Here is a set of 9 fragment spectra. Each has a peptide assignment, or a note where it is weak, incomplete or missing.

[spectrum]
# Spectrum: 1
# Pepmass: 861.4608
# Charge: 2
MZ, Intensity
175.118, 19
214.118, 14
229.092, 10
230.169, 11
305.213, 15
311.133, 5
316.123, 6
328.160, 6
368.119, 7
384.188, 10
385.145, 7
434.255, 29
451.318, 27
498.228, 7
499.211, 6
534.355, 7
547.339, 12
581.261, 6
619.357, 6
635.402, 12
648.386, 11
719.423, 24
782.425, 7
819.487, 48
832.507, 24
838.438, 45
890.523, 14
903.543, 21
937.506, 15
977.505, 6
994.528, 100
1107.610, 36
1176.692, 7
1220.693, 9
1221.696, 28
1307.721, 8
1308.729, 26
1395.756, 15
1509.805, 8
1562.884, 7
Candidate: unknown

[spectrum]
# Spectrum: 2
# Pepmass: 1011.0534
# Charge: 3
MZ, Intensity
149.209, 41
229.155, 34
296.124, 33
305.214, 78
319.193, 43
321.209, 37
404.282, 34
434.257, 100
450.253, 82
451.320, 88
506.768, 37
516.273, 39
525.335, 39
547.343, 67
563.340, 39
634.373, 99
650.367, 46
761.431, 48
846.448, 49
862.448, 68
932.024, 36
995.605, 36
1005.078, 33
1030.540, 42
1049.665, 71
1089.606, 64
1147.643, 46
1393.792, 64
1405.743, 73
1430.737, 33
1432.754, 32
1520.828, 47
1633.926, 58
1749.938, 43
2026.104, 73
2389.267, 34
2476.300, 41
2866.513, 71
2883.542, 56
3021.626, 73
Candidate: none found

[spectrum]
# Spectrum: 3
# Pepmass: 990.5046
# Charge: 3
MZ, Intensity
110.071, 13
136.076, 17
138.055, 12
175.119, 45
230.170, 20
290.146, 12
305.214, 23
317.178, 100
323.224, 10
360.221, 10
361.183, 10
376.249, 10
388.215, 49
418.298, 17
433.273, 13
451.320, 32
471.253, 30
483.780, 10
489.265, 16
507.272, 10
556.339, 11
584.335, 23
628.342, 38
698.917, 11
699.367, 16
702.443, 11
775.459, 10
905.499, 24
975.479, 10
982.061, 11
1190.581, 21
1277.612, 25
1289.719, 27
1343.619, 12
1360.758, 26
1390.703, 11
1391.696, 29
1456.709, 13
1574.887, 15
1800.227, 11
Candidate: unknown

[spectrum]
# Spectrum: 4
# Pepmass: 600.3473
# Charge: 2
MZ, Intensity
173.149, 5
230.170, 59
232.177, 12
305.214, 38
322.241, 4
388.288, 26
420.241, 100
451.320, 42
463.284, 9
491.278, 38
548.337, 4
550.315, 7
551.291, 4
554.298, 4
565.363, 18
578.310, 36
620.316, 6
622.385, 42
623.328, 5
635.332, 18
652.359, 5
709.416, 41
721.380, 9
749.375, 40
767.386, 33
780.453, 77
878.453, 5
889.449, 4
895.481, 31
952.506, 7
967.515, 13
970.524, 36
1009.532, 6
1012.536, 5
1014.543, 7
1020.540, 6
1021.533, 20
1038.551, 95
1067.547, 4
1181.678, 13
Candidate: no confident match

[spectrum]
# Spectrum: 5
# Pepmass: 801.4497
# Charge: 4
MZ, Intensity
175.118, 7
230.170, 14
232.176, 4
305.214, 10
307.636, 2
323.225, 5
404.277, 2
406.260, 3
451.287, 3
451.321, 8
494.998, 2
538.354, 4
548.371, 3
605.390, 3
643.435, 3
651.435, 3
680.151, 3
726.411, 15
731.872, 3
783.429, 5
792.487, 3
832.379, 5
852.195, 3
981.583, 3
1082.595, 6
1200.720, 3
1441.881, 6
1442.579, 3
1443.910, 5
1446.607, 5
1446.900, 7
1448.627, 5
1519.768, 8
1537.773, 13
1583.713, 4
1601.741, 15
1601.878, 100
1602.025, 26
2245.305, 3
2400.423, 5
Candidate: unknown

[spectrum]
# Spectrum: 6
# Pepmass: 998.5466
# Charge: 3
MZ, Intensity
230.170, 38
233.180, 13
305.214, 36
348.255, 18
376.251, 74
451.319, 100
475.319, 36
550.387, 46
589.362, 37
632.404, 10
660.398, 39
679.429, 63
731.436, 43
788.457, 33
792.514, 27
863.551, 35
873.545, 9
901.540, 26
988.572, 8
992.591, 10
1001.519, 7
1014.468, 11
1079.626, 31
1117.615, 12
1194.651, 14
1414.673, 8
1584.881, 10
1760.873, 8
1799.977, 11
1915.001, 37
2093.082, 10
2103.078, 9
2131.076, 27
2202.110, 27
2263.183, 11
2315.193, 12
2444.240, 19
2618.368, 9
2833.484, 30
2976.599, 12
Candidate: unassigned

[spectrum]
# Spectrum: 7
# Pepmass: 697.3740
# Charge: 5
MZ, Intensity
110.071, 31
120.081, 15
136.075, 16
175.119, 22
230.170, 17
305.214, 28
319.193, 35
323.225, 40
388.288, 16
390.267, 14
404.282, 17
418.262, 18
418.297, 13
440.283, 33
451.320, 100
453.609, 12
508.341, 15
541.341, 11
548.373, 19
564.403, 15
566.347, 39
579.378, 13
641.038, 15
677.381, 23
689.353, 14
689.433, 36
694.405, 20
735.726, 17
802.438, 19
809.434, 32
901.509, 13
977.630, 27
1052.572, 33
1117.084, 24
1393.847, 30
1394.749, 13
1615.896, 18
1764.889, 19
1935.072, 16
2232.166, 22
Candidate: none found

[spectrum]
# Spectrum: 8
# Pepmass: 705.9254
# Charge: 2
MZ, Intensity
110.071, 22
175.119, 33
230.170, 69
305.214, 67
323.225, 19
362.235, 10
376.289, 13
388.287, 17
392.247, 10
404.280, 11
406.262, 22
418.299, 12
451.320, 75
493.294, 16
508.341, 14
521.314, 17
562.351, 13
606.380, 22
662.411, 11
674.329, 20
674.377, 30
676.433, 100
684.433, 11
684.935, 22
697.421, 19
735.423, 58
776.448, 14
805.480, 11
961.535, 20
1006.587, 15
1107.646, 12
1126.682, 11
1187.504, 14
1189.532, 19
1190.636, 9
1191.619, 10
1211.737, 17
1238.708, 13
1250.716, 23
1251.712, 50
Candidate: (+304.21)-TSLEPQK(+304.21) (likely)
Interpreted peaks:
451.32	y1
676.43	y3
805.48	y4
406.26	b1
493.29	b2
606.38	b3
735.42	b4
562.35	y2-NH3
697.42	precursor-NH3++
305.21	tag ion

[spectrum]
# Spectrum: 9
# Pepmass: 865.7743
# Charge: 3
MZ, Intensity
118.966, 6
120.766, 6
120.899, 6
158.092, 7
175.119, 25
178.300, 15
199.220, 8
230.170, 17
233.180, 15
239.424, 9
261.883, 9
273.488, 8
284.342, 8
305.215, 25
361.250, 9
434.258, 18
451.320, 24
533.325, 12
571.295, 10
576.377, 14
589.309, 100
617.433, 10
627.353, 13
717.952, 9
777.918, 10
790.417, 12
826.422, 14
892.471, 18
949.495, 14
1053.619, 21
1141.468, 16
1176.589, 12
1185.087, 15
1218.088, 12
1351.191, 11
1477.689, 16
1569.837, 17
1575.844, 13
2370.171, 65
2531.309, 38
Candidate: no confident match

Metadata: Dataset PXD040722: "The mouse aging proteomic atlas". The sample under study is from Mus musculus. The protein sample was treated with trypsin for digestion. MS used: Orbitrap Fusion Lumos.